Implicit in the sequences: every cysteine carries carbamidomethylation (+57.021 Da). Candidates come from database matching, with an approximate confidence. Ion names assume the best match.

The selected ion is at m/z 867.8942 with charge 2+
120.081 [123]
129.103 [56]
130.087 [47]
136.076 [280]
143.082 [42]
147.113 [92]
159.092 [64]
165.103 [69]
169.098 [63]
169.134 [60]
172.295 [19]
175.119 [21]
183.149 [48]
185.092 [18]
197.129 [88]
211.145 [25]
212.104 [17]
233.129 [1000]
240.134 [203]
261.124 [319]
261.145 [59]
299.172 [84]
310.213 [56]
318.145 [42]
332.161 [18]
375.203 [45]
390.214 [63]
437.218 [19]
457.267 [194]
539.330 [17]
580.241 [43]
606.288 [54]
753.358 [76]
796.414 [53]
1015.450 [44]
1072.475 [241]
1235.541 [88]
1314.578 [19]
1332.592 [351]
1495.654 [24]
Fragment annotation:
y1 +K 147.11
y3 +GW 390.21
y5 +SE 606.29
y6 +F 753.36
y8 +FD 1015.45
y9 +G 1072.48
y10 +Y 1235.54
y11 +P 1332.59
y12 +Y 1495.65
b2 +AA 143.08
b3 +P 240.13
y1-H2O 129.10
y1-NH3 130.09
y11-H2O 1314.58
int(AP) 169.10
int(PY-CO) 233.13
int(PY) 261.12
int(PYG) 318.15
int(APY) 332.16
int(PYGFD) 580.24
imm. F 120.08
imm. Y 136.08
imm. W 159.09
Best match: AAPYPYGFDFSEGWK
Assignment confidence: 99%
Alternatives: none in contention
Modifications: none | Molecular formula: C85H107N17O23 | Precursor mass error: +0.7 ppm | Explained intensity: 79% | Neutral mass: 1733.774 Da | Order taken from the database: F8-D9, S11-E12, G13-W14

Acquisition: Digested with trypsin. The instrument in this experiment was Q Exactive.